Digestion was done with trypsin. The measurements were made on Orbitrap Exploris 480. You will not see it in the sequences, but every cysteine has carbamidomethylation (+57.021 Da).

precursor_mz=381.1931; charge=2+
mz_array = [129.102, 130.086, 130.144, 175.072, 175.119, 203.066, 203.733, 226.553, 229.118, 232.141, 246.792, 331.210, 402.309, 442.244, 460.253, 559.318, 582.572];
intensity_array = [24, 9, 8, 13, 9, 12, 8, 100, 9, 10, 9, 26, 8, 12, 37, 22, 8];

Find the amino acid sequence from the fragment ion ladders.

Precursor: m/z 381.1931; charge: 2+; neutral mass: 760.372 Da.

Series: y; read from: C-terminus; start: water plus a proton (19.018):
y1 175.119: +156.101 = R
y2 232.141: +57.022 = G
y3 331.210: +99.069 = V
y4 460.253: +129.043 = E
y5 559.318: +99.065 = V
Final y -> MH+: 202.06 = maybe A + M, or D + S; order not shown

Reading, N- to C-terminus: [202.06 Da]VEVGR (unresolved stretches are given as masses).

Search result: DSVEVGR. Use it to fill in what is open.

DS accounts for the 202.06 gap (calc. 202.059).
Peptide mass: 760.372 Da (calculated).

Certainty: 0.99
Assignments: y4 = 460.253, y3 = 331.210, y5 = 559.318, a2 = 175.072, y4-H2O = 442.244, b2 = 203.066, y2 = 232.141, y1 = 175.119, int VE = 229.118